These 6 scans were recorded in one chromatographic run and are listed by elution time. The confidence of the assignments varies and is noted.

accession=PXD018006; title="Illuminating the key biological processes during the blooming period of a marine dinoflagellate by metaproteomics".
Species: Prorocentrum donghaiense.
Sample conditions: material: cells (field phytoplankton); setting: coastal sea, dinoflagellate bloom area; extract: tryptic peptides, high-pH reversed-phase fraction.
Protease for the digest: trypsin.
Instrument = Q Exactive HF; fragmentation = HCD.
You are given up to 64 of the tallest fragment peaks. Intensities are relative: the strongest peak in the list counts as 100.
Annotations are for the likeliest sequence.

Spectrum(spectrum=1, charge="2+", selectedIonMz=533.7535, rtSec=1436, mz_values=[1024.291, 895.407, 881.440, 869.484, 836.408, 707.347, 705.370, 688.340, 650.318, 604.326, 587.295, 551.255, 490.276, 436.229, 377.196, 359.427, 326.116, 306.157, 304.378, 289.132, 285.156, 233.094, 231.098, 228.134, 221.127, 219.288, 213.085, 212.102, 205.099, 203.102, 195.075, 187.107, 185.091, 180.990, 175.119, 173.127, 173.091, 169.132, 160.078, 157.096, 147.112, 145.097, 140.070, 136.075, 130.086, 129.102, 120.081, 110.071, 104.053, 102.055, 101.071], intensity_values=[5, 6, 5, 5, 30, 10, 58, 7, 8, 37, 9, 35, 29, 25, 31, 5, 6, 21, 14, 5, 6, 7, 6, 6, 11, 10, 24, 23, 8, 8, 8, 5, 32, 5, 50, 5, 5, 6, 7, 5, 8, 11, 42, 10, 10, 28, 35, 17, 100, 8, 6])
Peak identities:
- 175.119: y1
- 306.157: y2
- 377.196: y3
- 490.276: y4
- 604.326: y5
- 705.370: y6
- 836.408: y7
- 231.098: b2
- 289.132: y2-NH3
- 587.295: y5-NH3
- 688.340: y6-NH3
- 213.085: b2-H2O
- 102.055: a1
- 203.102: a2
- 205.099: internal TM-CO
- 228.134: internal NL
- 233.094: internal TM
- 104.053: imm(M)
Match: ETMTNLAMR [high, 99%]
Cleavages seen: 7 of 8

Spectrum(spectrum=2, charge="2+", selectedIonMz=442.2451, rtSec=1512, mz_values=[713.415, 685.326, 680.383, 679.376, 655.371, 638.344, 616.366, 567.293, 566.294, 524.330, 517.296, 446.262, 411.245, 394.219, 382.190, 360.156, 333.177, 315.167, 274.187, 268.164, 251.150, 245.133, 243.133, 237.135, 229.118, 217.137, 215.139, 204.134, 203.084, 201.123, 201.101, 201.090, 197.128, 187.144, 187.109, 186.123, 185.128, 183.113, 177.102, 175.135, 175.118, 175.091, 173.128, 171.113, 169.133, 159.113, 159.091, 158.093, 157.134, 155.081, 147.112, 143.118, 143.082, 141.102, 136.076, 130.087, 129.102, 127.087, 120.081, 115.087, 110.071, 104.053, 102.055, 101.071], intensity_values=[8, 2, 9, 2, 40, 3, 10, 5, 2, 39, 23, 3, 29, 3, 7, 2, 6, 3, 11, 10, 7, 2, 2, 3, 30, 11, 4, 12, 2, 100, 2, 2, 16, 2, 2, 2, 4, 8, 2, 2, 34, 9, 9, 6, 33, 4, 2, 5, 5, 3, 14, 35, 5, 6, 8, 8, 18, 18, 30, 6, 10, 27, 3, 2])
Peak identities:
- 175.118: y1
- 274.187: y2
- 411.245: y3
- 524.330: y4
- 655.371: y5
- 229.118: b2
- 360.156: b3
- 158.093: y1-NH3
- 394.219: y3-NH3
- 638.344: y5-NH3
- 201.123: a2
- 217.137: internal LM-CO
- 237.135: internal HV
- 245.133: internal LM
- 251.150: internal LH
- 382.190: internal MLH
- 104.053: imm(M)
- 110.071: imm(H)
Match: DLMLHVR [medium, 80%]

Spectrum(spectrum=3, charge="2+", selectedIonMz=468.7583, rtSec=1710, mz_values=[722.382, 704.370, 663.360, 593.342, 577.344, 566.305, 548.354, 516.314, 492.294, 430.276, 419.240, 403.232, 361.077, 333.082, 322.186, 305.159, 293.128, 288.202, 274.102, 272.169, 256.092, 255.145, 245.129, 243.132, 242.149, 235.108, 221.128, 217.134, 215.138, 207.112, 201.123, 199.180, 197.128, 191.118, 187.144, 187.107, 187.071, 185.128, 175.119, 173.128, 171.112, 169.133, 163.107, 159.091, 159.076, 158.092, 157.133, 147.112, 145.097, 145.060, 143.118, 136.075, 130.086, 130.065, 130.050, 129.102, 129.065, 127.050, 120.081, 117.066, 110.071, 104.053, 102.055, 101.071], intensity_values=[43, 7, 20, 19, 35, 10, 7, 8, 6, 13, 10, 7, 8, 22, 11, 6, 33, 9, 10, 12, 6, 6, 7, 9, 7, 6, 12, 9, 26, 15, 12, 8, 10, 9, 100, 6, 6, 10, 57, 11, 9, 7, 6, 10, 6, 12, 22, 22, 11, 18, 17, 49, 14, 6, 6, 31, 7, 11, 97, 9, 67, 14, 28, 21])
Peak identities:
- 175.119: y1
- 322.186: y2
- 492.294: y4
- 593.342: y5
- 722.382: y6
- 215.138: b2
- 158.092: y1-NH3
- 305.159: y2-NH3
- 704.370: y6-H2O
- 197.128: b2-H2O
- 187.144: a2
- 102.055: imm(E)
- 120.081: imm(F)
Match: TLETAVFR [medium, 80%]

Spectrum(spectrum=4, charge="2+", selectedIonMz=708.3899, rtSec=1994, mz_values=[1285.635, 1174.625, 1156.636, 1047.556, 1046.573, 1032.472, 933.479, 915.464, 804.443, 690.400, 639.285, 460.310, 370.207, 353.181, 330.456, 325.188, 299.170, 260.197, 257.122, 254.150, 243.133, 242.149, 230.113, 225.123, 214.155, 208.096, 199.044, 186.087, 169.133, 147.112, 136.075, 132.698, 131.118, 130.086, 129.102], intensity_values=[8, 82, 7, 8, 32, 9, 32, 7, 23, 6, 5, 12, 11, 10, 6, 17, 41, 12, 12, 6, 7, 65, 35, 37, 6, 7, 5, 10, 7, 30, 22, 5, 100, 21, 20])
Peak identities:
- 147.112: y1
- 260.197: y2
- 460.310: y4
- 690.400: y6
- 804.443: y7
- 933.479: y8
- 1046.573: y9
- 1174.625: y11
- 242.149: b2
- 299.170: b3
- 370.207: b4
- 129.102: y1-H2O
- 130.086: y1-NH3
- 915.464: y8-H2O
- 225.123: b2-NH3
- 353.181: b4-NH3
- 214.155: a2
- 186.087: internal QG
- 243.133: internal LE
- 257.122: internal QGA
Match: IQGALENTESLIK [high, 99%]
Cleavages seen: 9 of 12

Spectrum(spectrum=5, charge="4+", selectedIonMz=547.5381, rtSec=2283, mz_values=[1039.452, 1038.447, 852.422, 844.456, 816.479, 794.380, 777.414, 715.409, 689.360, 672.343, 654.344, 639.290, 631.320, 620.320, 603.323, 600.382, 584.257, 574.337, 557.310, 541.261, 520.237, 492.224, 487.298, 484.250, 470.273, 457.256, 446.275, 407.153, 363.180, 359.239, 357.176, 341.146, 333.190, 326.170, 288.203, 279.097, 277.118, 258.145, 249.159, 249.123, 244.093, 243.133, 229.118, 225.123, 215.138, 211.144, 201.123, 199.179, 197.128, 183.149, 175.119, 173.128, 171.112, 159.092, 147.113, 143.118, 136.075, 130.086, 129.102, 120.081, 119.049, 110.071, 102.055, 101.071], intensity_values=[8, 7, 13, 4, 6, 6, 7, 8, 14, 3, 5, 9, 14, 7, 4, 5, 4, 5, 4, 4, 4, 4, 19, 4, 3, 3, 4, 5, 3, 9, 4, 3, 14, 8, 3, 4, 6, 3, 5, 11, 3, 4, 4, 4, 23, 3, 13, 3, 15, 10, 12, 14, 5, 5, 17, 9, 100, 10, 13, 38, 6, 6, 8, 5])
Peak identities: no ion series assigned
Match: unidentified

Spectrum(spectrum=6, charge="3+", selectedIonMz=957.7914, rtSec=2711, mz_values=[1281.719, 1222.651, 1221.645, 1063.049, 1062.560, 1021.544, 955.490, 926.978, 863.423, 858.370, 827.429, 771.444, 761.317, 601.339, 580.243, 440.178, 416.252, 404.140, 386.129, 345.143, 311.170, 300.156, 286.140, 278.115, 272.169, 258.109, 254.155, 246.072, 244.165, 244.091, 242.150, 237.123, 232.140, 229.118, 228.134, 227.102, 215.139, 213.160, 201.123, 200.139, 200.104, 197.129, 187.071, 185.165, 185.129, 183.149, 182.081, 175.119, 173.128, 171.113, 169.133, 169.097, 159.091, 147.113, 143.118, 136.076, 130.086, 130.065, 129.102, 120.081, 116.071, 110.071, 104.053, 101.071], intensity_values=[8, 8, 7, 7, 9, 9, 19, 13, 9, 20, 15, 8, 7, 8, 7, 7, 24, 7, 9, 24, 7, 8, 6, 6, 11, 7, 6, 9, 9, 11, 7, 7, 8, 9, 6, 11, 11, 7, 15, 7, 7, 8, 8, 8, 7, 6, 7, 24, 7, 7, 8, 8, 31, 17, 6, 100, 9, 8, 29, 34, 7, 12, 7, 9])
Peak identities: no ion series assigned
Match: not identified